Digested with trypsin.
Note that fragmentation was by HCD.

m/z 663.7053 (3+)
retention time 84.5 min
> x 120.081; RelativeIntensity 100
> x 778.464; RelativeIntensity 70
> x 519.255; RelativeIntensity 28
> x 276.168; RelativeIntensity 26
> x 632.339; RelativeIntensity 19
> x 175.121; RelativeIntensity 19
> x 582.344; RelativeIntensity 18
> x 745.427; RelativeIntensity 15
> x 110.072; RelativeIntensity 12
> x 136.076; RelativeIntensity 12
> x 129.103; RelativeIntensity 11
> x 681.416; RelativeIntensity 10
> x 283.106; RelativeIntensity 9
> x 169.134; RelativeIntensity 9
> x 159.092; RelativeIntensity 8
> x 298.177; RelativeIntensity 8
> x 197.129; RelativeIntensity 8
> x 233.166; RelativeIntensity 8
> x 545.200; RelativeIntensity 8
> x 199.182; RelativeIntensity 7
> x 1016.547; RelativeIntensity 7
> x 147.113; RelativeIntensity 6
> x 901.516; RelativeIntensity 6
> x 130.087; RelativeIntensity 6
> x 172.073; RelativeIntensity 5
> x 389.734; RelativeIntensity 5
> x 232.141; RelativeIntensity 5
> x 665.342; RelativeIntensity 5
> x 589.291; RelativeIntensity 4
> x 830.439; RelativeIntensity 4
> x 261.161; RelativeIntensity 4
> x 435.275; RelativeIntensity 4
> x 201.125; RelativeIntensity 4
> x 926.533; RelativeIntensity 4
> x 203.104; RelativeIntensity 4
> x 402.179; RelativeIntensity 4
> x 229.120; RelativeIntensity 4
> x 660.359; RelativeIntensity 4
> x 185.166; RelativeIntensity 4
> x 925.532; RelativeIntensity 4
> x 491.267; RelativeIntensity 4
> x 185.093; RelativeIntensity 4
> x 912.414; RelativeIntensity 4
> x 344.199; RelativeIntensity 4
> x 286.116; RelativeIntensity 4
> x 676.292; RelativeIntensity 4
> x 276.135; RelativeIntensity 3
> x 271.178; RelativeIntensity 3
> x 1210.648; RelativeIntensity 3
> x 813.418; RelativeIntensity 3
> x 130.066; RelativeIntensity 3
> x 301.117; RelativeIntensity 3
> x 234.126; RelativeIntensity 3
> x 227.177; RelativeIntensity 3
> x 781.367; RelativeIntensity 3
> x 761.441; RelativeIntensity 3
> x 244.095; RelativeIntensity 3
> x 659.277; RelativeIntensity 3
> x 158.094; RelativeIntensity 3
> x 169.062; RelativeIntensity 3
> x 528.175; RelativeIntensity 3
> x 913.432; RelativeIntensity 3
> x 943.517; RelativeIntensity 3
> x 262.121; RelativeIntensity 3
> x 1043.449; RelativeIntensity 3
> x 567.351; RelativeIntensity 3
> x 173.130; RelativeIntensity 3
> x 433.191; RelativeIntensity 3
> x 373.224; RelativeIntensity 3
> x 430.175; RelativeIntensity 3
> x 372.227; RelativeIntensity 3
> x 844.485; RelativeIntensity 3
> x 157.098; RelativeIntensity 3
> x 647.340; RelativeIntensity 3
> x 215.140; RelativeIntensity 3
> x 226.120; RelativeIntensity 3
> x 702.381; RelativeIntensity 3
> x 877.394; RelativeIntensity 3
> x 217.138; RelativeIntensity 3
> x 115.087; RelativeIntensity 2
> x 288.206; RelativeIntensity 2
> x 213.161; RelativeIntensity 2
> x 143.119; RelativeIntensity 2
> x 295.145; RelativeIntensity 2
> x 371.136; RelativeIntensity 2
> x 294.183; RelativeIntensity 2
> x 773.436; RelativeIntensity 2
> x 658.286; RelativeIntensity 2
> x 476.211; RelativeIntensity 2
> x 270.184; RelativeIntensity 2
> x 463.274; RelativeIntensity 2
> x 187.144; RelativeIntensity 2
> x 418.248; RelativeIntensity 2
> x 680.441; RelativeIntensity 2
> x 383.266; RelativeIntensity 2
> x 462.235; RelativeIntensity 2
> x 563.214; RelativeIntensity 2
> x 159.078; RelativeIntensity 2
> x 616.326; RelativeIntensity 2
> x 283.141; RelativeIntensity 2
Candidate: TTIVGLIFQDGVILGADTR, confident, 99%
Mods: none; Theoretical neutral mass: 1988.0942 Da; Mass error: -0.1 ppm; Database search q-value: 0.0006; Precursor neutral mass: 1988.094 Da; Cleavage: one end was not made by the enzyme
Peak labels: {"175.121": "y1", "276.168": "y2", "462.235": "y4", "519.255": "y5", "632.339": "y6", "745.427": "y7", "844.485": "y8", "901.516": "y9", "1016.547": "y10", "203.104": "b2", "158.094": "y1-NH3", "185.093": "b2-H2O", "298.177": "b3-H2O", "567.351": "b6-H2O", "680.441": "b7-H2O", "244.095": "GAD internal", "270.184": "IVG internal", "301.117": "QDG internal", "383.266": "IVGL internal", "120.081": "imm F"}